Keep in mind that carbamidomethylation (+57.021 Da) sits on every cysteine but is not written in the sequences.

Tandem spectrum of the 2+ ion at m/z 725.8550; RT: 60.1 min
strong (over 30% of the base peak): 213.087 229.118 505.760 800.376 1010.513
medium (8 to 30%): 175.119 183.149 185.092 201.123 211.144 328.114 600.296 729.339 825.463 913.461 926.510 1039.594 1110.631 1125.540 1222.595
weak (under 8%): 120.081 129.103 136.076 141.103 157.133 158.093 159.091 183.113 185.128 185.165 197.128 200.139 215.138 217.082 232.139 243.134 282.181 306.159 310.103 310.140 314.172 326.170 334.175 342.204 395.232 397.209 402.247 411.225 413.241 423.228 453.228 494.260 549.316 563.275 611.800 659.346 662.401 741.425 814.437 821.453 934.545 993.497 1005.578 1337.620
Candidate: IDPDPLAEFFMR
How sure: 99%
Modifications: none; Formula: C67H99N15O19S; Backbone bonds with an ion: 11 of 11; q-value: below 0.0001; Source protein: Pyridoxamine 5'-phosphate oxidase N-terminal domain-containing protein (FRAAL1619, Q0RQA2); Position in protein: 86-97; Residues the ladder does not order: none
Annotation:
imm F	120.08
int(LA-CO)	157.13
y1-NH3	158.09
y1	175.12
int(PL-CO)	183.15
int(DP-CO)	185.09
int(LA)	185.13
a2	201.12
int(PL)	211.14
int(DP)	213.09
b2	229.12
int(PLA)	282.18
y2	306.16
int(PDP)	310.14
int(LAE)	314.17
b3	326.17
int(DPD)	328.11
int(DPLA)	397.21
int(PLAE)	411.23
y3	453.23
int(PDPLA)	494.26
y8^2	505.76
y9^2	563.28
y4	600.30
y10^2	611.80
y5	729.34
y6	800.38
y7	913.46
y8	1010.51
y9	1125.54
y10	1222.60
y11	1337.62

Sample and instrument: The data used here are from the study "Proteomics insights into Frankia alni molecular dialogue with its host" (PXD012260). The sample was obtained from Frankia alni ACN14a. Conditions of this sample: strain: ACN14a. Proteolytic enzyme: trypsin. Instrument | Q Exactive.